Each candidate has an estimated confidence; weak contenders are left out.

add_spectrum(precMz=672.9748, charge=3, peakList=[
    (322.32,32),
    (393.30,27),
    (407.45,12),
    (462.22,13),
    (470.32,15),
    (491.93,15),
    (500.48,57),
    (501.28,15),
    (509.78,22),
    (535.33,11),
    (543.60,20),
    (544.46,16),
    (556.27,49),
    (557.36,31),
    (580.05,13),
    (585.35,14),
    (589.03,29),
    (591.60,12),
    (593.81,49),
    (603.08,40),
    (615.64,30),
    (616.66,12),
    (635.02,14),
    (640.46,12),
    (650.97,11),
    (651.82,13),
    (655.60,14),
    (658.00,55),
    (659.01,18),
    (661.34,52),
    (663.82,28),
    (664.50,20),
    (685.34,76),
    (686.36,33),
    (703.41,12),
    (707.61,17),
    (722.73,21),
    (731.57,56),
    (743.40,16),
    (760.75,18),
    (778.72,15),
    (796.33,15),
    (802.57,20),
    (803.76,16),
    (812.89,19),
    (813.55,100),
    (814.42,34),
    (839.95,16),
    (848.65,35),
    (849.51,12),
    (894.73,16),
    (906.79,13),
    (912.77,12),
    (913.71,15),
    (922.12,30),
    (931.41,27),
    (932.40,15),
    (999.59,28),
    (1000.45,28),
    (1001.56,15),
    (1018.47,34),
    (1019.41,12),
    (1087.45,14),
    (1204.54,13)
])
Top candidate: GM[Oxidation]EKPSGDLSWQEYAFR - 99%
Mods: oxidation on M2 | Formula: C89H129N23O29S | Mass error: -1.1 ppm | Cleavages seen: 10 of 16 | Observed mass: 2015.903 Da
Fragment ions: {"813.55": "y6", "685.34": "y5", "500.48": "y7++", "731.57": "b13++", "658.00": "y10++", "593.81": "b11-H2O++", "556.27": "y4", "603.08": "b11++", "848.65": "b15++", "814.42": "y6 13C", "1018.47": "b10", "322.32": "y2", "922.12": "b16++", "999.59": "y7", "393.30": "y3", "931.41": "b9", "509.78": "b10++", "812.89": "b14++", "778.72": "y13++", "932.40": "b9 13C", "1204.54": "b11", "462.22": "b4", "407.45": "y6++", "1019.41": "b10 13C", "703.41": "b7"}

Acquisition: Organisms in this study: Bathymodiolus thermophilus and Bathymodiolus azoricus. Recorded for this sample: material: gill tissue. For digestion, trypsin was used. Fragment tolerance: 0.5 m/z.